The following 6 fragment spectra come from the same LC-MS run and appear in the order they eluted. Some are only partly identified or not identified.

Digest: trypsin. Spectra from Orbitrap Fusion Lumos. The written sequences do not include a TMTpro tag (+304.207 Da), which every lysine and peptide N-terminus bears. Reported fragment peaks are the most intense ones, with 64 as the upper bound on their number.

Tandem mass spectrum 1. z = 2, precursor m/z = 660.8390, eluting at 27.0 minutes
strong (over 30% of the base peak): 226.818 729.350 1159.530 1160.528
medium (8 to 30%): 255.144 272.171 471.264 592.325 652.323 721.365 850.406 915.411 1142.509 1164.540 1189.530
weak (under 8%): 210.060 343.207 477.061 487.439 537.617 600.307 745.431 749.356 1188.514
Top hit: TADEQ[Deamidated]QAPR
How sure: confident, 99%
Mods: deamidation on Q5
Intensity explained: 30%
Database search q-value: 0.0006
Precursor neutral mass: 1319.663 Da
What each peak is: {"y2": 272.171, "y3": 343.207, "y4": 471.264, "y5": 600.307, "y6": 729.350, "y8": 915.411, "b3": 592.325, "b4": 721.365, "b5": 850.406, "y2-NH3": 255.144, "precursor-NH3++": 652.323}

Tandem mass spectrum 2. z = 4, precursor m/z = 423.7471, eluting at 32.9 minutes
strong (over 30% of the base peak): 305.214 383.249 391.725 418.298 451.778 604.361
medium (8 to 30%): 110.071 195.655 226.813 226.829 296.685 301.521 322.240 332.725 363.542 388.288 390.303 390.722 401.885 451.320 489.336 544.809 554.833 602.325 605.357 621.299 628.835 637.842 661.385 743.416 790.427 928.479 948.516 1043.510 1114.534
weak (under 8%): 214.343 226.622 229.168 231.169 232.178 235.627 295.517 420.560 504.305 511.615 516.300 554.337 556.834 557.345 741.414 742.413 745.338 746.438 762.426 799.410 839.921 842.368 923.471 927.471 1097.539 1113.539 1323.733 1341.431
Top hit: IAN[Deamidated]GEHTGRK
How sure: confident, 99%
Mods: deamidation on N3
Intensity explained: 52%
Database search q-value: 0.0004
Precursor neutral mass: 1690.959 Da
What each peak is: {"y1": 451.320, "y3++": 332.725, "y4++": 383.249, "y5++": 451.778, "y5+++": 301.521, "y6++": 516.300, "y7++": 544.809, "y7+++": 363.542, "y8++": 602.325, "y8+++": 401.885, "y9++": 637.842, "b1": 418.298, "b2": 489.336, "b3": 604.361, "b4": 661.385, "b5": 790.427, "y9-H2O++": 628.835, "a1": 390.303, "Imm-H": 110.071, "intact tag": 305.214}

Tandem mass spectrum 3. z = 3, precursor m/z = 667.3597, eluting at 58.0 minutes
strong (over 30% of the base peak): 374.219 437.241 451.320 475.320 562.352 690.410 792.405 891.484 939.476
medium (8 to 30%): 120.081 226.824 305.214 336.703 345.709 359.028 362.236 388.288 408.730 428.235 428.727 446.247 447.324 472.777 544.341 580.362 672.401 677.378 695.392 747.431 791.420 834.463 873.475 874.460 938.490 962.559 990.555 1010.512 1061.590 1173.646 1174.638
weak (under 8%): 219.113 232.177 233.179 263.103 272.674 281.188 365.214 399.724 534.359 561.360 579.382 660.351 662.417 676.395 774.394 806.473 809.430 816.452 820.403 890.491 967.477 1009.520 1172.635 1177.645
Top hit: GLSQGSGVAFDN[Ammonia-loss]EK
How sure: leaning, 75%
Alternatives: anything else (doubtful, 25%)
Precursor neutral mass: 1999.057 Da
What each peak is: {"y1": 451.320, "y2": 580.362, "y3": 677.378, "y4": 792.405, "y5": 939.476, "y6": 1010.512, "b1": 362.236, "b2": 475.320, "b3": 562.352, "b4": 690.410, "b5": 747.431, "b6": 834.463, "b7": 891.484, "b8": 990.555, "b9": 1061.590, "y3-NH3": 660.351, "y4-H2O": 774.394, "b3-H2O": 544.341, "b4-H2O": 672.401, "b6-H2O": 816.452, "b7-H2O": 873.475, "b7-NH3": 874.460, "a2": 447.324, "a3": 534.359, "a4": 662.417, "a6": 806.473, "a8": 962.559, "int(AF)": 219.113, "int(FD)": 263.103, "Imm-F": 120.081, "intact tag": 305.214}

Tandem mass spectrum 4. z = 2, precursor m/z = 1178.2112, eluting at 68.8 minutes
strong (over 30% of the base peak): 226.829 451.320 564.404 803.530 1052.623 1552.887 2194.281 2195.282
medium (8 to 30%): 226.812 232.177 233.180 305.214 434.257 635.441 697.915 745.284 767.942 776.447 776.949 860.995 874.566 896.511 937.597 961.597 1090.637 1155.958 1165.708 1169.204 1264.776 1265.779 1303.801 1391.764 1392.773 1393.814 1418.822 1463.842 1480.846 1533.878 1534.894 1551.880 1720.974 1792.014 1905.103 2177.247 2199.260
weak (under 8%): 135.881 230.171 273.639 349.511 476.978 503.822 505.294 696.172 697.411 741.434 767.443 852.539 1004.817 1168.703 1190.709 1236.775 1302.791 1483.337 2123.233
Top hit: EAKDLVESAPAALK picked at isotope +1
How sure: confident, 99%
Mods: only the fixed ones
Intensity explained: 62%
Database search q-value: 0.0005
Precursor neutral mass: 2354.408 Da (M+1 peak)
What each peak is: {"y1": 451.320, "y2": 564.404, "y3": 635.441, "y5": 803.530, "y6": 874.566, "y7": 961.597, "y8": 1090.637, "y10": 1302.791, "b1": 434.257, "b2": 505.294, "b3": 937.597, "b4": 1052.623, "b5": 1165.708, "b6": 1264.776, "b7": 1393.814, "b7++": 697.411, "b8": 1480.846, "b9": 1551.880, "b9++": 776.447, "b9-H2O": 1533.878, "b9-H2O++": 767.443, "a6": 1236.775, "precursor-H2O++": 1168.703, "precursor-NH3++": 1169.204, "intact tag": 305.214, "b7++ isotope": 697.915, "b9-H2O++ isotope": 767.942, "b9++ isotope": 776.949, "b6 isotope": 1265.779, "y10 isotope": 1303.801, "b9-H2O isotope": 1534.894, "b9 isotope": 1552.887}

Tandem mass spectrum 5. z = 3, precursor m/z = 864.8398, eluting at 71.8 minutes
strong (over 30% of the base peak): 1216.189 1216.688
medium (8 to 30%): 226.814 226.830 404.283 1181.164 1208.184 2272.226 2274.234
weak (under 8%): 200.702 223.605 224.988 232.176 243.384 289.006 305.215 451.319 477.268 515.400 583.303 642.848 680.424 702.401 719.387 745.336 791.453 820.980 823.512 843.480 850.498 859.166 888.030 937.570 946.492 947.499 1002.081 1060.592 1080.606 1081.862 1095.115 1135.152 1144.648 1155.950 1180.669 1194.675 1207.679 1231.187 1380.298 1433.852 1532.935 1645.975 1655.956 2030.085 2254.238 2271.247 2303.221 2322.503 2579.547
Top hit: VGEEVEIVGIKETQK with a sodium ion in place of a proton (+21.982 Da); the site is not settled
How sure: fairly confident, 90%
Precursor neutral mass: 2591.498 Da
What each peak is: {"y1": 451.319, "y3": 680.424, "y7": 1433.852, "y8": 1532.935, "y9++": 823.512, "y10++": 888.030, "y11++": 937.570, "y12++": 1002.081, "y14++": 1095.115, "b1": 404.283, "b4": 719.387, "b6": 947.499, "b7": 1060.592, "b9": 1216.688, "precursor-NH3+++": 859.166, "intact tag": 305.215}

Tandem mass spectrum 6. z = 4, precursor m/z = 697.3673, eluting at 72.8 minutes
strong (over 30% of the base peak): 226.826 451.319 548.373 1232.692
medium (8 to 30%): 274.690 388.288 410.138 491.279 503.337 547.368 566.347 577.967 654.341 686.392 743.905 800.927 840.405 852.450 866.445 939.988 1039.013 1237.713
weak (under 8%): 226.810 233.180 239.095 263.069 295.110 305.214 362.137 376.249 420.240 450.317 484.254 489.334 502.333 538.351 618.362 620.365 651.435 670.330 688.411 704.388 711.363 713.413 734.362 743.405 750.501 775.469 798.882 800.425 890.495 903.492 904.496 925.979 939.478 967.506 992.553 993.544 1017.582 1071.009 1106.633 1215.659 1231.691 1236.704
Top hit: DAYGEVKEN[Deamidated]MFMDVPK
How sure: fairly confident, 85%
Alternatives: anything else (doubtful, 15%)
Mods: deamidation on N9
Intensity explained: 37%
Precursor neutral mass: 2785.440 Da
What each peak is: {"y1": 451.319, "y2": 548.373, "y2++": 274.690, "b1": 420.240, "b2": 491.279, "b3": 654.341, "b4": 711.363, "b5": 840.405, "b6": 939.478, "b7++": 686.392, "intact tag": 305.214}